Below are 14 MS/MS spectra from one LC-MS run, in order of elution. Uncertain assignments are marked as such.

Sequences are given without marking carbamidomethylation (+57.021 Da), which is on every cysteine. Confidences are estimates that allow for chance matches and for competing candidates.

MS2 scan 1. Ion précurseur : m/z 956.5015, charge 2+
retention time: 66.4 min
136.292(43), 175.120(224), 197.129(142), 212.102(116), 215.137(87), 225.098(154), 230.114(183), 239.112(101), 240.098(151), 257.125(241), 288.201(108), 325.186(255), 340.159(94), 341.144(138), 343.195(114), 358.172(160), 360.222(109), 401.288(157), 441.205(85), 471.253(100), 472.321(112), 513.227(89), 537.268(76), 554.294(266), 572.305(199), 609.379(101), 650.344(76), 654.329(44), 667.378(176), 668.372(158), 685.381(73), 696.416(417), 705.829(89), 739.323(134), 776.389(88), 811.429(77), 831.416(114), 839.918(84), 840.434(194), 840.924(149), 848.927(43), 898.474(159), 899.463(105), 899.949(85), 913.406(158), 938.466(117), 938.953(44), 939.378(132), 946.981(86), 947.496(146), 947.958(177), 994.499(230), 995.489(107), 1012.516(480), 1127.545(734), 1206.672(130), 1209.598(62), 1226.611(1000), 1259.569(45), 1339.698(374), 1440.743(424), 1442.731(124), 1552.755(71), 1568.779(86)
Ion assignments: y1 175.120; y2 288.201; y3 401.288; y4 472.321; y5 609.379; y6 696.416; y7 811.429; y8 898.474; y9 1012.516; y10 1127.545; y11 1226.611; y12 1339.698; y13 1440.743; y14 1568.779; y15(2+) 848.927; y16(2+) 899.463; b2 215.137; b3 343.195; b4 471.253; b5 572.305; b6 685.381; y9-H2O 994.499; y9-NH3 995.489; y11-NH3 1209.598; y14-NH3(2+) 776.389; y15-H2O(2+) 839.918; y15-NH3(2+) 840.434; b2-H2O 197.129; b3-H2O 325.186; b5-H2O 554.294; b6-H2O 667.378; b6-NH3 668.372; precursor-H2O(2+) 946.981; precursor-NH3(2+) 947.496; int. TQ-H2O 212.102; int. SH 225.098; int. TQ 230.114; int. QQ 257.125; int. TQQ-H2O 340.159; int. TQQ 358.172
Best hit: LTQQTIVDNSDSHALIR picked at isotope +1
P(correct): 0.98
Molecular formula: C80H135N25O29
Share of listed intensity explained: 77%
Bond coverage: 16 of 16
Order not fixed by the main ion series: none

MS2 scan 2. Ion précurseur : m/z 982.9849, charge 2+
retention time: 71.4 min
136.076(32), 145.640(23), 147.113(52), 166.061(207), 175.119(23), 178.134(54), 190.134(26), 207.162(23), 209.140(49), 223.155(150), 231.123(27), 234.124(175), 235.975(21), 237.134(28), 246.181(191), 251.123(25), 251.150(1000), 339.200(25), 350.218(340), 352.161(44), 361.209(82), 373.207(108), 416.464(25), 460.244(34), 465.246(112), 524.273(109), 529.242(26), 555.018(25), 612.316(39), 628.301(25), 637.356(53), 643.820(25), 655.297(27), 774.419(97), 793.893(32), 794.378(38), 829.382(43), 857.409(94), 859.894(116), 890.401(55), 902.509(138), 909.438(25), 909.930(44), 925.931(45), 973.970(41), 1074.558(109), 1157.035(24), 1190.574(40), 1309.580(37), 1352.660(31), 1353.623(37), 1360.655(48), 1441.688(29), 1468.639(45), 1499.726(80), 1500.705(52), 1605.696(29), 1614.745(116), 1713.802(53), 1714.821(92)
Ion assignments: y1 147.113; y2 246.181; y3 361.209; y4 524.273; y5 637.356; y6 774.419; y7 902.509; y9 1074.558; y11 1352.660; y12 1499.726; y13 1614.745; y14 1713.802; y14(2+) 857.409; y15(2+) 925.931; b2 251.150; b3 350.218; b4 465.246; b5 612.316; b7 890.401; b14(2+) 859.894; b15(2+) 909.438; b11-H2O 1309.580; b11-H2O(2+) 655.297; a2 223.155; precursor-NH3(2+) 973.970; int. HV-CO 209.140; int. HV 237.134; int. HVD 352.161; int. HLYD 529.242; imm. Y 136.076
Best hit: LHVDFYDGDKHLYDVK picked at isotope +1
P(correct): 0.99
Molecular formula: C91H130N22O27
Share of listed intensity explained: 70%
Bond coverage: 13 of 15
Order not fixed by the main ion series: Y6-D7, G8-D9

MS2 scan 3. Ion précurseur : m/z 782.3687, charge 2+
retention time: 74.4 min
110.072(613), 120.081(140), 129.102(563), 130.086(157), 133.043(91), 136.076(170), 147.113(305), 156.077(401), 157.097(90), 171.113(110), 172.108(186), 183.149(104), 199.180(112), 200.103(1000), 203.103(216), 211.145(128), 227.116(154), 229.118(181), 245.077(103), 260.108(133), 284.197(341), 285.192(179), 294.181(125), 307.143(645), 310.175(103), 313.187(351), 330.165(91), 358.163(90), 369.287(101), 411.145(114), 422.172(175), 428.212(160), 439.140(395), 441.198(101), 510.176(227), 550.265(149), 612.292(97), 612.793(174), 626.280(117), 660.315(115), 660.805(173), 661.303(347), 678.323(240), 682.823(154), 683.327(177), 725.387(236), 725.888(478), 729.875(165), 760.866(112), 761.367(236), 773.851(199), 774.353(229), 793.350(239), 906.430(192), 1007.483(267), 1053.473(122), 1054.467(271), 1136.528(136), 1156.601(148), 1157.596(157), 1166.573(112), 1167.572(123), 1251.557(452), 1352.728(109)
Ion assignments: y1 147.113; y2 307.143; y3 422.172; y4 550.265; y5 678.323; y6 793.350; y7 906.430; y8 1007.483; y9 1136.528; y10 1251.557; y10(2+) 626.280; y11(2+) 682.823; b2 200.103; b3 313.187; b4 428.212; y1-H2O 129.102; y1-NH3 130.086; y5-H2O 660.315; y5-NH3 661.303; a2 172.108; a3 285.192; precursor-NH3(2+) 773.851; int. ID 229.118; int. DE 245.077; int. TLD 330.165; int. IDE 358.163; imm. C(cam) 133.043; y11(2+) M+1 683.327; precursor-NH3(2+) M+1 774.353
Best hit: (carb)-GVIDETLDQKDCK
P(correct): 0.90
Molecular formula: C63H106N18O26S
Share of listed intensity explained: 53%
Bond coverage: 11 of 12
Order not fixed by the main ion series: G1-V2

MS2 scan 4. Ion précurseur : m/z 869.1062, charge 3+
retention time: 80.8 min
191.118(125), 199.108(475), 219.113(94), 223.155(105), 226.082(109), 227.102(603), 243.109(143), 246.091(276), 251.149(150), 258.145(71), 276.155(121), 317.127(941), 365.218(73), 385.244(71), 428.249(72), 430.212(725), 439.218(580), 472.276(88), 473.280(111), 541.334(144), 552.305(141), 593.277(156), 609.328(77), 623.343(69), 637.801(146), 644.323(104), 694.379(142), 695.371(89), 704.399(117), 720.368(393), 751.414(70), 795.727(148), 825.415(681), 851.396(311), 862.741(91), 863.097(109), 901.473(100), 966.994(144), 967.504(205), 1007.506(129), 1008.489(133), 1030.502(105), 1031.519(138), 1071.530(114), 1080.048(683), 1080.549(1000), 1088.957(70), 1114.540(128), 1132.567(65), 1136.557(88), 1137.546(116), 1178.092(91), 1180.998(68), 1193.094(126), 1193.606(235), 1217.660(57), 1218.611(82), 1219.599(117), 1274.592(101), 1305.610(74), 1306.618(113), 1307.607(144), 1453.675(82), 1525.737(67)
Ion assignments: y15(2+) 901.473; y16(2+) 966.994; y17(2+) 1031.519; y18(2+) 1080.048; y20(2+) 1193.094; y20(3+) 795.727; b2 219.113; y8-H2O(2+) 472.276; y18-NH3(2+) 1071.530; y21-H2O(2+) 1219.599; a2 191.118; y16(2+) M+1 967.504; y18(2+) M+1 1080.549; y20(2+) M+1 1193.606
Best hit: FAPEPEMEDIETRPEKETITLK picked at isotope +2
P(correct): 0.60
Other candidates: none of these [0.40]

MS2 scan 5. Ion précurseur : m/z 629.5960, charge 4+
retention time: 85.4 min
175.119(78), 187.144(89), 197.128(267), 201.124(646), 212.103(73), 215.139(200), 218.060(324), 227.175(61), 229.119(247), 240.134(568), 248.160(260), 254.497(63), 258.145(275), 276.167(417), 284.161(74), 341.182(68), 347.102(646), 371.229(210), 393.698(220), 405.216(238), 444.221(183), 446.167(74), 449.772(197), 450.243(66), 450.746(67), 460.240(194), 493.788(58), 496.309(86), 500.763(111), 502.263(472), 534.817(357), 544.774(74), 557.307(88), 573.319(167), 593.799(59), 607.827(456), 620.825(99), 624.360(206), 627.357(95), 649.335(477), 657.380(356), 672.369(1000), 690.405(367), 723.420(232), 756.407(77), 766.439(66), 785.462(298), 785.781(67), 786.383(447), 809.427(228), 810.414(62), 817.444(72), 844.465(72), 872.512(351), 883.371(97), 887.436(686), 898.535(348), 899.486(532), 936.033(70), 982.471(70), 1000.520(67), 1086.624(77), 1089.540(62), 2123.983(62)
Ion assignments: y1 175.119; y6 672.369; y7 809.427; y7(2+) 405.216; y18(2+) 936.033; y18(3+) 624.360; y19(3+) 657.380; y20(3+) 690.405; y21(3+) 723.420; y22(3+) 766.439; b2 218.060; b3 347.102; b4 446.167; y5-H2O 557.307; b17-H2O(2+) 844.465
Best hit: CGEVVVNGRPVGIVGVLHPDVVSR picked at isotope +1
P(correct): 0.85
Other candidates: none of these [0.15]
Molecular formula: C109H184N34O32S
Share of listed intensity explained: 28%
Bond coverage: 8 of 23
Order not fixed by the main ion series: C1-G2, N7-L17, P19-S23

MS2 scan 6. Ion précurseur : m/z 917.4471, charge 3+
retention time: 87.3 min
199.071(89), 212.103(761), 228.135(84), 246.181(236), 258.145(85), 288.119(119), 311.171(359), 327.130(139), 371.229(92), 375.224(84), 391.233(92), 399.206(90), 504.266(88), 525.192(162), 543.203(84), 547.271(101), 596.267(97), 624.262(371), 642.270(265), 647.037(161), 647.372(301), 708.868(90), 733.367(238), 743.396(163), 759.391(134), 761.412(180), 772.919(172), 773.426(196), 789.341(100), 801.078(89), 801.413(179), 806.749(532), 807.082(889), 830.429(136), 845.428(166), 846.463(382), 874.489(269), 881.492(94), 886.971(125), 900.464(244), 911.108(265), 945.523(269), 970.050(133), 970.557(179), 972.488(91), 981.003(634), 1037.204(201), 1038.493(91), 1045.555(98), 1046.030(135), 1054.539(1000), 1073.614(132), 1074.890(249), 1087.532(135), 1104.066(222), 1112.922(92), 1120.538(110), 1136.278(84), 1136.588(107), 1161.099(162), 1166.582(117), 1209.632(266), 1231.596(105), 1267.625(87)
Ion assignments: y2 246.181; y3 375.224; y4 504.266; y6 733.367; y7 846.463; y8 945.523; y9 1073.614; y12(2+) 708.868; y13(2+) 772.919; y14(2+) 830.429; y15(2+) 886.971; y17(2+) 981.003; y18(2+) 1054.539; y19(2+) 1104.066; y20(2+) 1161.099; y21(2+) 1209.632; y21(3+) 806.749; b5 543.203; b6 642.270; b7 789.341; y17-NH3(2+) 972.488; y18-NH3(2+) 1046.030; b2-H2O 199.071; b5-H2O 525.192; b6-H2O 624.262; precursor-H2O(3+) 911.108; int. PN 212.103; int. PNV 311.171; int. DPN 327.130; y13(2+) M+1 773.426; y21(3+) M+1 807.082
Best hit: ESDPNVFGMIDKNNDKVLTQEEVK picked at isotope +1
P(correct): 0.99
Molecular formula: C117H189N31O43S
Share of listed intensity explained: 66%
Bond coverage: 16 of 23
Order not fixed by the main ion series: E1-D3, G8-M9, N13-D15, T19-Q20, V23-K24

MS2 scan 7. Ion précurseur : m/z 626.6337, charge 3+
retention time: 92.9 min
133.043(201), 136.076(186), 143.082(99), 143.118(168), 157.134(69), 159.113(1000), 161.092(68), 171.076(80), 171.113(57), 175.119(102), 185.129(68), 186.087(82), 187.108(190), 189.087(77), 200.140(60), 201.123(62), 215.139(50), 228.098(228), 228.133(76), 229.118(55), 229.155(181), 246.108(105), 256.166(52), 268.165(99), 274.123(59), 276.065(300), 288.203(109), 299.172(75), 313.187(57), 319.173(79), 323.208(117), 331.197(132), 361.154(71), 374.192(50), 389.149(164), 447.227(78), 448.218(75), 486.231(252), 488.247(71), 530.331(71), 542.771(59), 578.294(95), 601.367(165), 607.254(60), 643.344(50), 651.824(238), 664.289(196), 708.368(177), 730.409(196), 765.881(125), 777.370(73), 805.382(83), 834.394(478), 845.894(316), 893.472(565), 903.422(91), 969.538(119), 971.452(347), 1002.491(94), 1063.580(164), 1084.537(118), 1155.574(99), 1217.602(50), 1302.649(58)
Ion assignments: y1 175.119; y3 319.173; y4 448.218; y6 664.289; y7 777.370; y8 834.394; y9 971.452; y9(2+) 486.231; y10 1084.537; y10(2+) 542.771; y11 1155.574; y11(2+) 578.294; y12 1302.649; y12(2+) 651.824; y13(2+) 708.368; y14(2+) 765.881; y15(2+) 845.894; b2 187.108; a2 159.113; int. GI-CO 143.118; int. AL-CO 157.134; int. GI 171.113; int. AL 185.129; int. IS 201.123; int. DI 229.118; int. CD 276.065; int. CDI 389.149; int. DIFA 447.227; imm. C(cam) 133.043
Best hit: SVCDIFALHGISEESGR picked at isotope +1
P(correct): 0.99
Molecular formula: C79H125N23O28S
Share of listed intensity explained: 58%
Bond coverage: 13 of 16
Order not fixed by the main ion series: S1-V2, S12-E13, S15-G16

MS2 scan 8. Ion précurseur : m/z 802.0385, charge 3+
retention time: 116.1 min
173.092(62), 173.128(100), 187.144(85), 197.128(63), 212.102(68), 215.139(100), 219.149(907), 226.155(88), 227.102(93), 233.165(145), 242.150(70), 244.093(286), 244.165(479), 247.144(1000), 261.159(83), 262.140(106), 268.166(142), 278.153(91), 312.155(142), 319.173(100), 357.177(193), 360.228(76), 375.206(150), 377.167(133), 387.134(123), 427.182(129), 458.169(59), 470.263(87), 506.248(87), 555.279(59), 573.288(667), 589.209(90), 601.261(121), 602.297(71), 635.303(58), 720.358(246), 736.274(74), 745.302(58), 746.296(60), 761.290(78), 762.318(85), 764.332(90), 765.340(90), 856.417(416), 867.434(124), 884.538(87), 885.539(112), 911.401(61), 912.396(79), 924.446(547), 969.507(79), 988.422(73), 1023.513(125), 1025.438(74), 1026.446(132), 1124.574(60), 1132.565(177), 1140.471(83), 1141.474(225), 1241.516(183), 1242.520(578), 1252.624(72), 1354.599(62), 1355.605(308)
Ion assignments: y2 262.140; y3 377.167; y5 573.288; y6 720.358; y8 924.446; y9 1023.513; y12 1252.624; b2 173.092; b6 602.297; b9 988.422; y5-H2O 555.279; b3-H2O 268.166; b7-NH3 745.302; int. PVD 312.155; int. CPE 387.134; int. PVDD 427.182
Best hit: ATIANMCPEYGATVGFFPVDDK picked at isotope +1
P(correct): 0.99
Molecular formula: C107H159N25O34S2
Share of listed intensity explained: 26%
Bond coverage: 10 of 21
Order not fixed by the main ion series: A1-T2, I3-M6, C7-E9, G11-T13, G15-F16, P18-V19, D21-K22

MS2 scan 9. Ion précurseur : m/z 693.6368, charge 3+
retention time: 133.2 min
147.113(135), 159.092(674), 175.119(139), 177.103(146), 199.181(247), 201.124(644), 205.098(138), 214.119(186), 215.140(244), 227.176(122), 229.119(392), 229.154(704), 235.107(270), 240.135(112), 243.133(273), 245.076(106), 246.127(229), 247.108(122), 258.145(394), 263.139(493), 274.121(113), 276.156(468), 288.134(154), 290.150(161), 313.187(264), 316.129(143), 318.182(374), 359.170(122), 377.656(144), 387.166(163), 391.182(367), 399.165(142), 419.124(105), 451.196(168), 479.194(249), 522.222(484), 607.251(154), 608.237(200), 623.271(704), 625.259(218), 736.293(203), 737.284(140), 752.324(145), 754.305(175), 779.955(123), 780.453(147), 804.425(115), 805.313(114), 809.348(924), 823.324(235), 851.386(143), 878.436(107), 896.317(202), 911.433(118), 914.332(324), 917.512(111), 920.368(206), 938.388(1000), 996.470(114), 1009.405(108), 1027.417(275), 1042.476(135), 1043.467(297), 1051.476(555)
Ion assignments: y1 147.113; y2 276.156; y3 391.182; y4 522.222; y5 623.271; y6 809.348; y7 938.388; y8 1051.476; b5 625.259; b6 754.305; b7 914.332; b8 1027.417; y2-H2O 258.145; b2-H2O 274.121; b4-NH3 479.194; b5-H2O 607.251; b5-NH3 608.237; b6-H2O 736.293; b6-NH3 737.284; b7-H2O 896.317; b8-H2O 1009.405; int. GF-CO 177.103; int. II-CO 199.181; int. GF 205.098; int. IE-CO 215.140; int. II 227.176; int. IE 243.133; int. DE 245.076; int. WT 288.134; int. EW 316.129; int. EEC 419.124; imm. W 159.092
Best hit: QYGFEECIIEWTMDEK picked at isotope +1
P(correct): 0.99
Molecular formula: C92H132N20O31S2
Share of listed intensity explained: 58%
Bond coverage: 11 of 15
Order not fixed by the main ion series: Q1-E5

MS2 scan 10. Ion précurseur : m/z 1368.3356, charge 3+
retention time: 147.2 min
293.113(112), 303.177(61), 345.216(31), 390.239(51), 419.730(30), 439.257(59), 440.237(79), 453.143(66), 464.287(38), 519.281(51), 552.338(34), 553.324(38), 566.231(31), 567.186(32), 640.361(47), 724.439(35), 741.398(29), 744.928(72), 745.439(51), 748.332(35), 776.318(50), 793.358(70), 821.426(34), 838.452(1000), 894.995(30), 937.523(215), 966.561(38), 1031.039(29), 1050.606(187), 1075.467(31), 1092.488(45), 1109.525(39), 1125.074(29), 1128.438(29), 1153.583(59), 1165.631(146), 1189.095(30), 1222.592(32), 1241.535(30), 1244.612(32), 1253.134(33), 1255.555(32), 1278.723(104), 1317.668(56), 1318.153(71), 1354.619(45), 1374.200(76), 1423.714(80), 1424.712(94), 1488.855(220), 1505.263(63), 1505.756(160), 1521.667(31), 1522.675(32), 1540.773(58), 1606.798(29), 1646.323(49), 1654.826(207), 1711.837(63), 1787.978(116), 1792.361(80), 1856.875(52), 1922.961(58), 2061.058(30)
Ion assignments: y2 303.177; y3 440.237; y4 553.324; y5 640.361; y6 741.398; y7 838.452; y7(2+) 419.730; y8 937.523; y9 1050.606; y10 1165.631; y11 1278.723; y13 1488.855; y13(2+) 744.928; y16 1787.978; y19 2061.058; y19(2+) 1031.039; y21(2+) 1125.074; y22(2+) 1153.583; y23(2+) 1189.095; y24(2+) 1253.134; y25(2+) 1317.668; y26(2+) 1374.200; y27(2+) 1423.714; y28(2+) 1505.263; y29(2+) 1540.773; y31(2+) 1654.826; y32(2+) 1711.837; b3 390.239; b4 519.281; b6 793.358; b9 1092.488; b10 1255.555; b11 1354.619; y7-NH3 821.426; y24-NH3(2+) 1244.612; y31-NH3(2+) 1646.323; b6-NH3 776.318; b9-NH3 1075.467; int. YE 293.113; int. PILD 439.257; int. YEC 453.143; int. PILDI 552.338; int. LYEC 566.231; int. YECN 567.186; y28(2+) M+1 1505.756
Best hit: LLYECNPMAYVIEQAGGMASDGNQPILDIVPTSLHQR picked at isotope +2
P(correct): 0.99
Molecular formula: C178H282N48O57S3
Share of listed intensity explained: 83%
Bond coverage: 26 of 36
Order not fixed by the main ion series: L1-Y3, P7-M8, G17-M18, A19-D21, G22-Q24, P25-I26, Q36-R37

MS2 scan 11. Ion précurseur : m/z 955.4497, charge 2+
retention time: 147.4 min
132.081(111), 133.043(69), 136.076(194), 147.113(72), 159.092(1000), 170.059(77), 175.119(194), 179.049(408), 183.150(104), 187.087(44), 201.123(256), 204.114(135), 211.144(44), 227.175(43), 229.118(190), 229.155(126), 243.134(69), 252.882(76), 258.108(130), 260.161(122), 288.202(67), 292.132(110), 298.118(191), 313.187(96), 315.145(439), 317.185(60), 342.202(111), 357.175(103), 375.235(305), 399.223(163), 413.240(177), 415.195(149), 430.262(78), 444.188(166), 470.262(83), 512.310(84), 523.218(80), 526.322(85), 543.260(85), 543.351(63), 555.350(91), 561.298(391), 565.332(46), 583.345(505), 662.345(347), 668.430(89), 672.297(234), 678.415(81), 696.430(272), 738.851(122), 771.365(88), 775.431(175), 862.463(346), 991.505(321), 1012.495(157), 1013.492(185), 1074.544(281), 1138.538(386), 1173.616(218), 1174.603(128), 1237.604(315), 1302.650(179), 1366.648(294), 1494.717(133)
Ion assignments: y1 175.119; y2 288.202; y3 375.235; y5 561.298; y6 662.345; y7 775.431; y8 862.463; y9 991.505; y10 1138.538; y11 1237.604; y12 1366.648; y13 1494.717; b2 229.118; b3 415.195; b4 543.260; b5 672.297; b6 771.365; y10-CH4SO 1074.544; y11-CH4SO 1173.616; y12-CH4SO 1302.650; y13-H2O(2+) 738.851; a2 201.123; int. QE 258.108; int. WQ 315.145; int. QEV 357.175; int. WQE 444.188; imm. W 159.092
Best hit: DIWQEVM(ox)ESLTGESLR picked at isotope +1
P(correct): 0.90
Molecular formula: C81H129N21O30S
Share of listed intensity explained: 60%
Bond coverage: 13 of 15
Order not fixed by the main ion series: D1-I2, G12-E13

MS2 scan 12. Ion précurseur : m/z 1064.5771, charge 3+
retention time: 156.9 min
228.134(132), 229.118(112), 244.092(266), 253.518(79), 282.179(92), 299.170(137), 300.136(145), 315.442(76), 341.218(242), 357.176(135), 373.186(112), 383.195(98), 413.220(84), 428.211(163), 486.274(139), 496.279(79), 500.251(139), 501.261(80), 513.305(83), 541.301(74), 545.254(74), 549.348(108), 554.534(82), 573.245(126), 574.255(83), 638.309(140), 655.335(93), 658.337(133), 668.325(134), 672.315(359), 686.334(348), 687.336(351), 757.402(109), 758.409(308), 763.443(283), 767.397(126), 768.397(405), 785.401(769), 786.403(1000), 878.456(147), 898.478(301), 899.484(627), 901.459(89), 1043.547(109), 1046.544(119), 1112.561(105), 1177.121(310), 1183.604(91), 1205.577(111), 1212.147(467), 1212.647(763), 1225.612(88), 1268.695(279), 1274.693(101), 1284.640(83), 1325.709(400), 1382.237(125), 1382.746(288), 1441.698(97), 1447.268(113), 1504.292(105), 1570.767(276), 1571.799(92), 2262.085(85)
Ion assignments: y4 549.348; y6 763.443; y7 878.456; y13 1570.767; y21(2+) 1212.147; y22(2+) 1268.695; y23(2+) 1325.709; y24(2+) 1382.237; b3 299.170; b4 428.211; b5 541.301; b6 655.335; b6-NH3 638.309; a5 513.305; int. LNI 341.218; int. NEL 357.176; y21(2+) M+1 1212.647; y24(2+) M+1 1382.746
Best hit: LANELNIAQVLAELKEYATEVDVDFVRK picked at isotope +1
P(correct): 0.90
Molecular formula: C143H232N36O46
Share of listed intensity explained: 33%
Bond coverage: 9 of 27
Order not fixed by the main ion series: L1-N3, A8-K15, E16-V21, V23-D24, F25-K28

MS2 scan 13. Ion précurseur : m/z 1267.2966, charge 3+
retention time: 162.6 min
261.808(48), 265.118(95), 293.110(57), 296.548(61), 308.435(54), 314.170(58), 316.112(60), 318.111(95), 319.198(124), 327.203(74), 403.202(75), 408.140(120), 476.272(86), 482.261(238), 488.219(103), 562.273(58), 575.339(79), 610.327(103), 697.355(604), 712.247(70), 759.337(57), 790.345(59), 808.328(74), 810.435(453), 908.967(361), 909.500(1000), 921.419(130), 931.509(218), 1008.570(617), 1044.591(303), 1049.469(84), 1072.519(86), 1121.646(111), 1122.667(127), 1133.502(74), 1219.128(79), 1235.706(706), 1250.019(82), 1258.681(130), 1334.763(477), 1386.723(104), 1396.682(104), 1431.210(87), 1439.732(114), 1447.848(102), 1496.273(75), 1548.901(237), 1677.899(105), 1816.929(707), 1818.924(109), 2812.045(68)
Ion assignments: y3 319.198; y4 482.261; y5 610.327; y6 697.355; y7 810.435; y8 909.500; y9 1008.570; y10 1121.646; y11 1235.706; y12 1334.763; y13 1447.848; y14 1548.901; y22(2+) 1219.128; y26(2+) 1439.732; y27(2+) 1496.273; b2 293.110; b3 408.140; b7 808.328; b8 921.419; b9 1049.469; y26-NH3(2+) 1431.210; a2 265.118; int. EAL 314.170; int. EDA 316.112; int. LVN 327.203
Best hit: YEDAESLLQEALEKDSNN(deam)AETLVNLVVLSQYTAK picked at isotope +1
P(correct): 0.45
Other candidates: YEDAESLLQEALEKDSN(deam)NAETLVNLVVLSQYTAK picked at isotope +1 [0.45]

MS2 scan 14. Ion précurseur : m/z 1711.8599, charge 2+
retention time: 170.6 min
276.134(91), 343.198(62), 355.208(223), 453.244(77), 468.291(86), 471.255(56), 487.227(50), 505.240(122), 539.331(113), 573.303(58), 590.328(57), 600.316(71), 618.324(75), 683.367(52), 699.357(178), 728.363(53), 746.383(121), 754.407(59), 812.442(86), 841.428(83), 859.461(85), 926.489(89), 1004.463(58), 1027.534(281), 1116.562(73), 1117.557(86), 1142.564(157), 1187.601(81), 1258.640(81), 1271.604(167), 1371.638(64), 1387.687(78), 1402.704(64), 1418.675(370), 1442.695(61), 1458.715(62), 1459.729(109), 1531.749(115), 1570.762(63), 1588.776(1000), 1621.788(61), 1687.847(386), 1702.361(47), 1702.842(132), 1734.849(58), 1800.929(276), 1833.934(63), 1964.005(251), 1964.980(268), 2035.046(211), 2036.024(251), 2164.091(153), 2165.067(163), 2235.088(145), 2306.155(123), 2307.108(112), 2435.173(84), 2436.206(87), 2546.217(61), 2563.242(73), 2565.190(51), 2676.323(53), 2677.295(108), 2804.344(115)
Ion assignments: y3 355.208; y4 468.291; y5 539.331; y6 699.357; y7 812.442; y8 926.489; y9 1027.534; y10 1142.564; y11 1271.604; y12 1418.675; y13 1531.749; y14 1588.776; y15 1687.847; y16 1800.929; y17 1964.005; y18 2035.046; y19 2164.091; y20 2235.088; y21 2306.155; y22 2435.173; y23 2563.242; y24 2676.323; y26 2804.344; y26(2+) 1402.704; b2 276.134; b5 505.240; b6 618.324; b8 746.383; b9 859.461; b11 1116.562; b12 1187.601; b13 1258.640; b14 1387.687; b15 1458.715; b16 1621.788; b17 1734.849; b18 1833.934; y14-H2O 1570.762; y23-NH3 2546.217; b5-H2O 487.227; b6-H2O 600.316; b8-H2O 728.363; a6 590.328; precursor-H2O(2+) 1702.361; precursor-NH3(2+) 1702.842; int. SAAI 343.198; b11 M+1 1117.557; b15 M+1 1459.729
Best hit: FQSAAIGALQEAAEAYLVGLFEDTNLCAIHAK picked at isotope +1
P(correct): 0.99
Molecular formula: C153H237N39O48S
Share of listed intensity explained: 81%
Bond coverage: 25 of 31
Order not fixed by the main ion series: F1-Q2, S3-A5, G7-A8, H30-K32

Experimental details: Source organism: Nematostella vectensis. Digestion enzyme: trypsin. Precursors were fragmented using HCD; instrument: Q Exactive.